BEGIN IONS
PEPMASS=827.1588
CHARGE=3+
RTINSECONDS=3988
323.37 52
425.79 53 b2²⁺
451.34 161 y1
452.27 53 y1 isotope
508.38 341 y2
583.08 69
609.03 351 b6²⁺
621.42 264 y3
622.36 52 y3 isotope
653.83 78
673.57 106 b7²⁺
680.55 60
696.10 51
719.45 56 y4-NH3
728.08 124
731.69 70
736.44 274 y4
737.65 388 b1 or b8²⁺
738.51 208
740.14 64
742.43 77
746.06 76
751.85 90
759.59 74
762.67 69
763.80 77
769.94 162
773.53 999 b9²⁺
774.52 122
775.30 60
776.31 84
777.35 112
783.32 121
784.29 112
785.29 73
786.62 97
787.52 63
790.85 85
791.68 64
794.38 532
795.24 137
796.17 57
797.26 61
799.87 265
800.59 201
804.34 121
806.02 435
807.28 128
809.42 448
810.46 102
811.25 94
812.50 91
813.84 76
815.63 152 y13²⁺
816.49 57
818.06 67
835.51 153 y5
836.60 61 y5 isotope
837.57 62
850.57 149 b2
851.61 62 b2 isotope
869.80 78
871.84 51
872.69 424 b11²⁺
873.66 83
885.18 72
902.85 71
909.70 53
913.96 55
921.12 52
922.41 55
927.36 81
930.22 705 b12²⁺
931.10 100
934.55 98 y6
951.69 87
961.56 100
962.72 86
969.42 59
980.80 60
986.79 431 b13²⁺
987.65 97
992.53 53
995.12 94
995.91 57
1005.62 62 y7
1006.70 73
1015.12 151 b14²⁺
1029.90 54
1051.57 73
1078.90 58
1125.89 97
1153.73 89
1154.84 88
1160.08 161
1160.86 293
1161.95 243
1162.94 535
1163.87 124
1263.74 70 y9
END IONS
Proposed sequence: [+304.2071]-K[+304.2071]LPGPDEEAVVDLGK[+304.2071], 0.99
Mods: a TMTpro tag on the N-terminus, a TMTpro tag on K1 and a TMTpro tag on K15 | Calculated monoisotopic mass: 2478.4515 Da | Mass error: +1.2 ppm | Backbone bonds with an ion: 10 of 14 | Taxon: Homo sapiens | Precursor neutral mass: 2478.455 Da | Order taken from the database: K1-L2, P3-D6

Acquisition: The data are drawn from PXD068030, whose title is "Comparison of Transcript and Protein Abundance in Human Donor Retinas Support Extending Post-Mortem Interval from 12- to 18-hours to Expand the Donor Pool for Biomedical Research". The sample under study is from Homo sapiens. Sample conditions: material: retina (macular punch inferior to fovea); mixed in multiplex: post-mortem interval 12 h and 18 h, 7 donors; fraction: high pH fraction 28% acetonitrile. Cleavage enzyme: trypsin. Fragmentation was carried out by CID, with Orbitrap Eclipse as the instrument. Fragment masses are of low resolution, good to about 0.5 m/z.